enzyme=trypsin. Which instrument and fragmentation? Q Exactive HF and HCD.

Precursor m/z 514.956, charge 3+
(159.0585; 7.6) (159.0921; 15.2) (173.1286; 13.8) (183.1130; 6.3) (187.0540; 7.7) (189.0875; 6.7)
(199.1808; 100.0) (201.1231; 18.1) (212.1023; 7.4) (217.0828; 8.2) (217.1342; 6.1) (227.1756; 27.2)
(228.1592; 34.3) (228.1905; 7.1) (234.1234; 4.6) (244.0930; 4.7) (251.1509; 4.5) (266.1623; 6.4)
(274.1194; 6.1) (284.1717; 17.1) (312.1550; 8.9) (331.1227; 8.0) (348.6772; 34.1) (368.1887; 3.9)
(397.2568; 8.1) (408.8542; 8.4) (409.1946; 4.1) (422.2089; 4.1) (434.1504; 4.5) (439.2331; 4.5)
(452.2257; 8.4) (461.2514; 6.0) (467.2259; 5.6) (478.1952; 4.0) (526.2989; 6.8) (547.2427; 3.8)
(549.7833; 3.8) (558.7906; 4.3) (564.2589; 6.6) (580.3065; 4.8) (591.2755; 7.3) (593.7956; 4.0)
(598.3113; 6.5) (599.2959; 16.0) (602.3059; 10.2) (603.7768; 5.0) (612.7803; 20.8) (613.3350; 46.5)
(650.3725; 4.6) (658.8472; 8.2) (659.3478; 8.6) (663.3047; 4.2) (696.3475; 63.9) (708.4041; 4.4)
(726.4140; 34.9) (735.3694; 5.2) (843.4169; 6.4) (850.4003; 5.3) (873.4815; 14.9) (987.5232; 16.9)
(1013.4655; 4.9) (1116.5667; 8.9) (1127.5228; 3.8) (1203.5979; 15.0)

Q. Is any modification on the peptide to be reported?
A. No modification to report.

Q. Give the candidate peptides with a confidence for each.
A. LILSENFLSELHK, near certain, 99%

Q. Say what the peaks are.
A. 284.17 y2+ +HK; 397.26 y3+ +L; 526.30 y4+ +E; 613.34 y5+ +S; 726.41 y6+ +L; 873.48 y7+ +F; 987.52 y8+ +N; 1116.57 y9+ +E; 558.79 y9++; 1203.60 y10+ +S; 602.31 y10++; 658.85 y11++ +L; 227.18 b2+ +LI; 266.16 y2-H2O+; 708.40 y6-H2O+; 549.78 y9-H2O++; 593.80 y10-NH3++; 199.18 a2+; 189.09 int. SE-CO; 217.08 int. SE; 244.09 int. EN; 251.15 int. LH; 331.12 int. SEN; 467.23 int. SELH; 478.20 int. SENF; 659.35 y11++ isotope
Probable co-eluting peptide: ISWC[Carbamidomethyl]SVTPNYDHHGAWK (4+, m/z 515.24): 201.12 b2+; 461.25 y4+; 598.31 y5+; 735.37 y6+; 850.40 y7+; 1013.47 y8+